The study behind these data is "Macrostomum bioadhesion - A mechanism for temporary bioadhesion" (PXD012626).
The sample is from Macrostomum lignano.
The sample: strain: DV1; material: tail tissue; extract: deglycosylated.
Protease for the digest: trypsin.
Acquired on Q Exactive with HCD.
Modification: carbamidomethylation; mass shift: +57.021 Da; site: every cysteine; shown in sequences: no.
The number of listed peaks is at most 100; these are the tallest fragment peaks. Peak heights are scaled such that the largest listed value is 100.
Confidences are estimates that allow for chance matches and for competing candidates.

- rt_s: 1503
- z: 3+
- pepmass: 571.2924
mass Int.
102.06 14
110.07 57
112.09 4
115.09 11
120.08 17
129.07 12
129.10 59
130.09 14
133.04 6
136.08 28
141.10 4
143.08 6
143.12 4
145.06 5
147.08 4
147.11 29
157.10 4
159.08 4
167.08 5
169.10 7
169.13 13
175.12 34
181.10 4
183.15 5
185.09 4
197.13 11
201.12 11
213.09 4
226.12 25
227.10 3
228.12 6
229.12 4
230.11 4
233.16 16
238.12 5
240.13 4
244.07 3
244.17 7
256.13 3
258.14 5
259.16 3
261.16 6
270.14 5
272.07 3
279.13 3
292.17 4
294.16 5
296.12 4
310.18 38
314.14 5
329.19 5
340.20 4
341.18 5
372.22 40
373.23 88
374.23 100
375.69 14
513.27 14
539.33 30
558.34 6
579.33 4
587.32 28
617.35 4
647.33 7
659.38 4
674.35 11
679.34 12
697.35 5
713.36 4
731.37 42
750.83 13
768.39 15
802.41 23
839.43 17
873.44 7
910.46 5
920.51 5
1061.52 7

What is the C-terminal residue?
Arginine, R.

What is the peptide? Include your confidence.
1. KEPSAPSAAAAGSPDSLR	99%

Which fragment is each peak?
[(102.06, "immonium E"), (112.09, "immonium R-NH3"), (169.10, "b(3)-H2O^2"), (175.12, "y(1)"), (230.11, "internal SAA"), (238.12, "internal PSA-H2O"), (240.13, "b(2)-H2O"), (256.13, "internal PSA"), (258.14, "b(2)"), (294.16, "y(5)^2"), (296.12, "internal EPS-H2O"), (314.14, "internal EPS"), (375.69, "b(8)-H2O^2"), (513.27, "b(5)"), (587.32, "y(5)"), (674.35, "y(6)"), (679.34, "y(15)^2"), (697.35, "b(7)"), (713.36, "y(7)-H2O"), (731.37, "y(7)"), (768.39, "b(8)"), (802.41, "y(8)"), (839.43, "b(9)"), (873.44, "y(9)"), (910.46, "b(10)")]

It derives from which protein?
MSP domain-containing protein (A0A1I8J0K3), residues 179 to 196 (not unique: other genes encoding it, 3).

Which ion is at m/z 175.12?
Peak m/z 175.12 -> y(1): the last residue (R), charge 1+.